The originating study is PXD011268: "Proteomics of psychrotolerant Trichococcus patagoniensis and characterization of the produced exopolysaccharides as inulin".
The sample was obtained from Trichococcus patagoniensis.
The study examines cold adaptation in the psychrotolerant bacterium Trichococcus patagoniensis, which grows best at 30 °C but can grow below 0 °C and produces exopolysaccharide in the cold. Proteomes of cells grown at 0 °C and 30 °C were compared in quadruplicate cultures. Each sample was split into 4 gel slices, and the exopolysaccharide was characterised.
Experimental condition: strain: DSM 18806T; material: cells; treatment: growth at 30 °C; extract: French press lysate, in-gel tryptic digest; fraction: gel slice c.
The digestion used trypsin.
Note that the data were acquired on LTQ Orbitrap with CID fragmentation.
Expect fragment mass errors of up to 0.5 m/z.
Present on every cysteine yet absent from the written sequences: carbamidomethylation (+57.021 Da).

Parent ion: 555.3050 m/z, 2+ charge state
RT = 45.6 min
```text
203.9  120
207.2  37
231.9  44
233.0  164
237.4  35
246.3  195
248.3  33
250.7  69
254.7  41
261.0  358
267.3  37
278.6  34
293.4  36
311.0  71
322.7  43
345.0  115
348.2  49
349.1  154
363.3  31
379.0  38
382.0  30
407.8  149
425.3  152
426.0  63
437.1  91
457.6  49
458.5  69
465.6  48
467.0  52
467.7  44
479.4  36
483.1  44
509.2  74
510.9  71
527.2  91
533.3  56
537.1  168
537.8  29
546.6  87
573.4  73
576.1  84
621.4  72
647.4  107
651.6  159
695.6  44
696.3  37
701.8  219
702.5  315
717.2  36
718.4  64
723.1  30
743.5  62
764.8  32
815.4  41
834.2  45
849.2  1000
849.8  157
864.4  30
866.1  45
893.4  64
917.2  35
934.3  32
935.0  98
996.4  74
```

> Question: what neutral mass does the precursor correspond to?
That works out to 1108.595 Da: (m/z − 1.00728) × 2.

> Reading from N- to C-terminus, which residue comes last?
Arginine, R.

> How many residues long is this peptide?
Its length is 9 residues.

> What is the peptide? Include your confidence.
LFFEDLVAR
Confidence: almost certain, 99%

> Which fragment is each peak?
233.0 -> a2; 246.3 -> y2; 261.0 -> b2; 345.0 -> y3; 425.3 -> y7 2+; 537.1 -> b4; 702.5 -> y6; 849.2 -> y7; 864.4 -> b7; 996.4 -> y8